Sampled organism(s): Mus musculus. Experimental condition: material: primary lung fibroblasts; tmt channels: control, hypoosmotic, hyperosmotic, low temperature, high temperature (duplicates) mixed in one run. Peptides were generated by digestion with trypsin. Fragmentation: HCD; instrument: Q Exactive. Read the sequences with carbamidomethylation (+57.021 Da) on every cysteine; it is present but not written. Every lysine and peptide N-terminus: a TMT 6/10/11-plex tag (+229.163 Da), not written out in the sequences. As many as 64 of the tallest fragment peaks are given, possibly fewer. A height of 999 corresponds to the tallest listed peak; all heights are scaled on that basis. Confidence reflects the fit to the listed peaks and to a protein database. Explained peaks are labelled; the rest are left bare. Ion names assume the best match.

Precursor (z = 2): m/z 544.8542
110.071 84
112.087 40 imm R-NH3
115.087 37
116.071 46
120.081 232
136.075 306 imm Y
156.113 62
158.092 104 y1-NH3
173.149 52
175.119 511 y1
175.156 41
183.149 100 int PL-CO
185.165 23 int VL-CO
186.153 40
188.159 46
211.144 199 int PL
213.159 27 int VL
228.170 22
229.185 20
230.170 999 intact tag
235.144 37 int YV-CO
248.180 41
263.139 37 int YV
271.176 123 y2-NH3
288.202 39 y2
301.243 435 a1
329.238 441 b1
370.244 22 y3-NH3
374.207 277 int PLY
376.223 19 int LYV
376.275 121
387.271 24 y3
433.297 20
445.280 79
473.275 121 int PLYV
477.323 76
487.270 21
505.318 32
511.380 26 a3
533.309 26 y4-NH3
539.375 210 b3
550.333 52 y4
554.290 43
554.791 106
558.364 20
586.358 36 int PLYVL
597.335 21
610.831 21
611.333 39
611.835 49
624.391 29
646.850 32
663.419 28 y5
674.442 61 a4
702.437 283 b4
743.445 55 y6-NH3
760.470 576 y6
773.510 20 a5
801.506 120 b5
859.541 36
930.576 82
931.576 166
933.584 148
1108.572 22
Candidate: VPLYVLR (confidence 0.99)
PTMs: only the fixed ones
From protein: U8 snoRNA-decapping enzyme (Nudt16, Q6P3D0)
Position in protein: 143-149
Protein's organism: Mus musculus
Order not fixed by the main ion series: none